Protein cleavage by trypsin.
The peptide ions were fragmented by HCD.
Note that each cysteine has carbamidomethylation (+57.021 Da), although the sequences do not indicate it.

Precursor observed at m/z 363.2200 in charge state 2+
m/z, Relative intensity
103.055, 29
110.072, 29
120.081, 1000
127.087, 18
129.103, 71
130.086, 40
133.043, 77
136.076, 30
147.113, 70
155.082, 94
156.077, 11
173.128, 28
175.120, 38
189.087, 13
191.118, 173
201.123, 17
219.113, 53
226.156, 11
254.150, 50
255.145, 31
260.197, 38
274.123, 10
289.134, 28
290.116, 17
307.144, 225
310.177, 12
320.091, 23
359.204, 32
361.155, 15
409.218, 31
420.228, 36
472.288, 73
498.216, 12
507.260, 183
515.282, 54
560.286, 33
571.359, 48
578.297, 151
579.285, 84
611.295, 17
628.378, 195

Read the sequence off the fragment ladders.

The precursor m/z of 363.2200 at charge 2+ translates to a neutral mass of 724.425 Da.

y series (read from the C-terminus; start 19.018, water plus a proton):
y1 175.120: +156.102 = R
y3 359.204: +184.084 = a gap, perhaps P + S
y4 472.288: +113.084 = L/I
y5 571.359: +99.071 = V
y6 628.378: +57.019 = G
Last y -> MH+ (whole peptide): 97.05 = P

b series (read from the N-terminus; start 1.007, a proton):
b2 155.082: +154.075 = a gap, perhaps G + P
b3 254.150: +99.068 = V

Combined: PGVL[184.084 Da]R. These steps give only the mass of each gap. Leu and Ile weigh the same, so both are written L.

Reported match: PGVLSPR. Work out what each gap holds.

184.084 = SP (calculated 184.085)
Its calculated mass is 724.423 Da, and the precursor gives 724.425.

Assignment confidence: confident
Assignments: 127.087: a2; 155.082: b2; 175.120: y1; 226.156: a3; 254.150: b3; 255.145: y2-NH3; 359.204: y3; 472.288: y4; 571.359: y5; 628.378: y6